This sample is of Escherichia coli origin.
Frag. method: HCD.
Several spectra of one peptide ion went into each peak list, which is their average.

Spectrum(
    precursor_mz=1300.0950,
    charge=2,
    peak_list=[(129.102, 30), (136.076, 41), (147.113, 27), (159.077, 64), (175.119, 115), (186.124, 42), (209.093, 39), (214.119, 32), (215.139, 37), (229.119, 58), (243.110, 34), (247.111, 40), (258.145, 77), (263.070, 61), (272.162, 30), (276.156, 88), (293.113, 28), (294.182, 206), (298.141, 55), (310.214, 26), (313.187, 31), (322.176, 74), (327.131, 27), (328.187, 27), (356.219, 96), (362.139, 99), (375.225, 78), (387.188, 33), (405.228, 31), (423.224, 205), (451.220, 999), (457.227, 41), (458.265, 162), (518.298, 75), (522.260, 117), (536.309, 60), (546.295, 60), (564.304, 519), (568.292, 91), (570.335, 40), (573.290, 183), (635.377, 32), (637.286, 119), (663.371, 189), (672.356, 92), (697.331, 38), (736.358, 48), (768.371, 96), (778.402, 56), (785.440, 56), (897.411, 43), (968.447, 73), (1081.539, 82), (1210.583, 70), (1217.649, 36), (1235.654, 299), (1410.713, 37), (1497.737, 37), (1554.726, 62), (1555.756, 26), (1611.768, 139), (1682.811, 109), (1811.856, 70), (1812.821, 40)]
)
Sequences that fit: {"SALDASN[Deamidated]QEAGGSSIELAEAEYMVR": "99%"}
Molecular formula: C107H171N29O44S
Monoisotopic mass: 2598.1755 Da
Source protein: Cation efflux system protein CusA (cusA, P38054)
Residues: 208-232
Order not shown by the fragments: S1-A2, A5-Q8, S14-I15, M23-V24
Fragment annotation: 136.076 (imm(Y)), 159.077 (b2), 175.119 (y1), 272.162 (b3), 356.219 (internal-IEL), 387.188 (b4), 405.228 (y3), 568.292 (y4), 697.331 (y5), 768.371 (y6), 897.411 (y7), 968.447 (y8), 1081.539 (y9), 1210.583 (y10), 1410.713 (y12), 1497.737 (y13), 1611.768 (y15), 1682.811 (y16), 1811.856 (y17)